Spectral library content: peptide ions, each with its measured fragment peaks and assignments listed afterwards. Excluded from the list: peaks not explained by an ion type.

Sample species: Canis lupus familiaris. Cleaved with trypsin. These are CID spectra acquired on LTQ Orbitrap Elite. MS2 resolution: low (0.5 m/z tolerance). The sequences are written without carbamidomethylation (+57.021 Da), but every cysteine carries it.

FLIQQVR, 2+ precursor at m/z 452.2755
  175.1  6 (y1)
  233.1  32 (a2)
  261.1  42 (b2)
  274.3  3 (y2)
  322.2  14 (y5^2+)
  374.2  12 (b3)
  375.2  3 (b3 isotope)
  402.2  14 (y3)
  403.2  4 (y3 isotope)
  443.1  32 (precursor-H2O^2+)
  502.3  4 (b4)
  530.3  43 (y4)
  531.3  9 (y4 isotope)
  630.3  4 (b5)
  643.4  100 (y5)
  644.4  28 (y5 isotope)
  729.4  5 (b6)
  756.5  5 (y6)
Estimated confidence: 99%

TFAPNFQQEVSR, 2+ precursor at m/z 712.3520
  221.2  4 (a2)
  249.3  5 (b2)
  262.2  5 (y2)
  320.2  6 (b3)
  490.2  4 (y4)
  553.0  99 (y9^2+)
  588.5  100 (y10^2+)
  703.1  27 (precursor-H2O^2+)
  746.4  16 (y6)
  893.4  7 (y7)
  1046.6  4 (b9-NH3)
  1104.7  33 (y9)
  1105.7  9 (y9 isotope)
  1162.7  7 (b10)
Estimated confidence: 99%